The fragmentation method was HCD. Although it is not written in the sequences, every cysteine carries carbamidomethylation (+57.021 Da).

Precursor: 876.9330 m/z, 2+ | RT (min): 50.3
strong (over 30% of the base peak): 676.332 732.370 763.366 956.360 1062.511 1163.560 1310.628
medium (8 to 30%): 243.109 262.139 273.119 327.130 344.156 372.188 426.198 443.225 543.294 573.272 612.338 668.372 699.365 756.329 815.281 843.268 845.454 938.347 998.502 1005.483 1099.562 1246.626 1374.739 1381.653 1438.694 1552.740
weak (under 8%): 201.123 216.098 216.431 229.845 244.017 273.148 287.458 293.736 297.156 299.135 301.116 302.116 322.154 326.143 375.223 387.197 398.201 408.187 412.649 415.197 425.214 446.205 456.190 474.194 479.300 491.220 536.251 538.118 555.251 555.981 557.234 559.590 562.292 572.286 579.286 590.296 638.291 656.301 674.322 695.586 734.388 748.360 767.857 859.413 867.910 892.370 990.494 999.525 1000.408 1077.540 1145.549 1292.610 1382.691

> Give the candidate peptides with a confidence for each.
VTNGAFTGEISPGM[+15.9949]IKD
Reliability: 99%

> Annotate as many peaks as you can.
y11 1163.56
y6 676.33
y12 1310.63
y7 763.37
y10 1062.51
y11-64 1099.56
y6-64 612.34
y12-64 1246.63
y14 1438.69
int NGA 243.11
y2 262.14
y7-64 699.37
int TNGA 344.16
y13 1381.65
y9 1005.48
int TNG 273.12
b5 443.23
b4 372.19
int PGM[+15.9949]IK 543.29
b6-17 573.27
y15 1552.74
b5-17 426.20
b3-18 297.16
b7-17 674.32
b2 201.12
b6 590.30
y3 375.22
int PGM[+15.9949] 302.12
y5 579.29
precursor-18(2+) 867.91
b5-18 425.21
y11-18 1145.55
y12-18 1292.61
b6-18 572.29
b10 990.49
b8 748.36
y8-17 859.41
y15-18(2+) 767.86
int TN 216.10
int PGM[+15.9949]I 415.20